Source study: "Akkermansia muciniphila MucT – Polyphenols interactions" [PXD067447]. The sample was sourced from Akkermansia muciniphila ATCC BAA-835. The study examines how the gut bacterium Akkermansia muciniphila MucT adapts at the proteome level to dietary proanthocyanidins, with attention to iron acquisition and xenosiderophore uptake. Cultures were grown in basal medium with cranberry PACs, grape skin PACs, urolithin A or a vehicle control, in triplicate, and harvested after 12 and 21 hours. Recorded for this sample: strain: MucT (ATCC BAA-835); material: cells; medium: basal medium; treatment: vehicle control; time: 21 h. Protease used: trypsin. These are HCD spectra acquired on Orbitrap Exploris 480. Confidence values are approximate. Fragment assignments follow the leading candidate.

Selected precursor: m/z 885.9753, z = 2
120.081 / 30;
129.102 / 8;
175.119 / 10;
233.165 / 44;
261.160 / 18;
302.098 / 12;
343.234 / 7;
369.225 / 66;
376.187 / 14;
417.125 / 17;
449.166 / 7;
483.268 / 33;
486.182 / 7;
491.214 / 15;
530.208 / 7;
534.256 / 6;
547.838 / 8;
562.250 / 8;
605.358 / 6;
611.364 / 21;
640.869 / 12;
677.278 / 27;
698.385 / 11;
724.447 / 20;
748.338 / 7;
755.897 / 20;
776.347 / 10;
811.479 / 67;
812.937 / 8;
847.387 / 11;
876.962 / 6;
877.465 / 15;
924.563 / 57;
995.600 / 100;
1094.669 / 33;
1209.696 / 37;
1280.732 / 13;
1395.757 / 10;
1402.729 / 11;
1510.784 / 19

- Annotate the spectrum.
  175.12	y1
369.23	y3
483.27	y4
611.36	y5
724.45	y6
811.48	y7
924.56	y8
995.60	y9
1094.67	y10
547.84	y10^2
1209.70	y11
605.36	y11^2
1280.73	y12
640.87	y12^2
1395.76	y13
698.39	y13^2
1510.78	y14
755.90	y14^2
261.16	b2
376.19	b3
491.21	b4
562.25	b5
677.28	b6
776.35	b7
847.39	b8
1402.73	b13
233.17	a2
534.26	a5
876.96	prec-18^2
877.47	prec-17^2
302.10	int. DDA
417.13	int. DDAD
120.08	immonium F

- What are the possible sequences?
  - FLDDADVALSLKNPPR [99%]

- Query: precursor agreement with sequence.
  Theoretical m/z 885.9729; mass error +2.7 ppm.

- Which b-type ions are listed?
  b2, b3, b4, b5, b6, b7, b8 and b13.

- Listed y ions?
  y1, y3, y4, y5, y6, y7, y8, y9, y10, y11, y12, y13 and y14.